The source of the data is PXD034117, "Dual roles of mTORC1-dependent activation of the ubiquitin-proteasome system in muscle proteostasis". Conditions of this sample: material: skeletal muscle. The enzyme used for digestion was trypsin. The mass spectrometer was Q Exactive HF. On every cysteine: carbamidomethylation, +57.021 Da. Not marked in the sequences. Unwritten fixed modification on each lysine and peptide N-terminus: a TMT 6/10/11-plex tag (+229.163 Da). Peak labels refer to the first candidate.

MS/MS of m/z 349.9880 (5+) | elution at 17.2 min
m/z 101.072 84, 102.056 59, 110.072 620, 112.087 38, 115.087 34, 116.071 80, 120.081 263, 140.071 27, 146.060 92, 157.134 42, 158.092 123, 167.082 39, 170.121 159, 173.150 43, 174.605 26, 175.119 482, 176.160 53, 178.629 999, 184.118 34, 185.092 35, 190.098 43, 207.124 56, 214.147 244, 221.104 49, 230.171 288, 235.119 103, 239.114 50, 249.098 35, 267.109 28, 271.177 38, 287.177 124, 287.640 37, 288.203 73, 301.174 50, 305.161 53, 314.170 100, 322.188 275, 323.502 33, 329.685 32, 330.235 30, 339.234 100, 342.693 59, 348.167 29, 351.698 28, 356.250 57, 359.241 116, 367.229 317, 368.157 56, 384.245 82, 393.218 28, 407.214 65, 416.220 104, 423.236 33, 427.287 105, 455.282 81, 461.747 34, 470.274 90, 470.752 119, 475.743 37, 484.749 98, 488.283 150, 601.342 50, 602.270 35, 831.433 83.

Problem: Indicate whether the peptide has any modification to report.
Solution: No, nothing to report.

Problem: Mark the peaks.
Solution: 101.07 [imm(Q)]; 102.06 [imm(E)]; 110.07 [imm(H)]; 112.09 [imm(R-NH3)]; 120.08 [imm(F)]; 158.09 [y1-NH3+]; 175.12 [y1+]; 184.12 [b1++]; 207.12 [internal PH-CO]; 221.10 [internal HT-H2O]; 230.17 [intact tag]; 235.12 [internal PH]; 239.11 [internal HT]; 249.10 [internal EH-H2O]; 267.11 [internal EH]; 301.17 [b3++]; 305.16 [y2-NH3+]; 322.19 [y2+]; 323.50 [b6+++]; 339.23 [a1+]; 342.69 [b4-H2O++]; 351.70 [b4++]; 367.23 [b1+]; 368.16 [internal HTE]; 407.21 [b5-H2O++]; 416.22 [b5++]; 423.24 [y3+]; 475.74 [b6-H2O++]; 484.75 [b6++]; 601.34 [b3+]; 602.27 [internal PHTEH]; 831.43 [b5+]

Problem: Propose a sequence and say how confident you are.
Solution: HPHTEHVQQTFR
Estimated confidence: 99%